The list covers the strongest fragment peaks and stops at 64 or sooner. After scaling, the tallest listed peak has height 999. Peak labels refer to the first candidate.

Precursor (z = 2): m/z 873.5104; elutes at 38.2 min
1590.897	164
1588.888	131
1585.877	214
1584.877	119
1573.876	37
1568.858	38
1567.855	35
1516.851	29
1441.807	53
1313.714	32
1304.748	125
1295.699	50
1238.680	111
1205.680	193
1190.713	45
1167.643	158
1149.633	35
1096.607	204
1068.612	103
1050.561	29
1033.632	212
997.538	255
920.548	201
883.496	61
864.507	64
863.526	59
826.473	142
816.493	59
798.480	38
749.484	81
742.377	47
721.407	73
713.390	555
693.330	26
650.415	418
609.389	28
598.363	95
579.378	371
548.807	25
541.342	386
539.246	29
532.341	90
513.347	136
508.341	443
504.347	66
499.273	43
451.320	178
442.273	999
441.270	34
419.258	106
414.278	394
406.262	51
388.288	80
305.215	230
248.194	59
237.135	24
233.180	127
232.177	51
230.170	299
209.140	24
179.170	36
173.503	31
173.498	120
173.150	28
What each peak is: {"tag ion": 305.215, "a1": 414.278, "b1": 442.273, "y1": 451.320, "b7++": 499.273, "y2": 508.341, "a2": 513.347, "b2": 541.342, "b8++": 548.807, "y3": 579.378, "b3": 598.363, "y4": 650.415, "b4": 713.390, "y5": 749.484, "a5": 798.480, "b5": 826.473, "y6": 863.526, "precursor-H2O++": 864.507, "b6": 883.496, "y7": 920.548, "b7": 997.538, "y8": 1033.632, "a8": 1068.612, "b8": 1096.607, "b9-H2O": 1149.633, "b9": 1167.643, "y10": 1205.680, "b10": 1238.680, "b11": 1295.699, "y11": 1304.748}
Leading candidate: (+304.21)-HVGDLGNVAAGK(+304.21)
How sure: 0.99
Also possible: -
Modified residues: a TMTpro tag on the N-terminus and a TMTpro tag on K12; Formula: C64[13C]14H130N18[15N]4O22; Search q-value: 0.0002; Neutral mass: 1745.006 Da

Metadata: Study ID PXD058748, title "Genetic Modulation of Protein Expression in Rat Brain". The sample was taken from Rattus norvegicus. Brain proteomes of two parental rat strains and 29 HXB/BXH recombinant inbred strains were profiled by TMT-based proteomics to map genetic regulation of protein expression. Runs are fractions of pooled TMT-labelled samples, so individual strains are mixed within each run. Recorded for this sample: material: whole brain. Proteolytic enzyme: trypsin. Tandem mass spectra were obtained on Orbitrap Fusion by means of HCD fragmentation.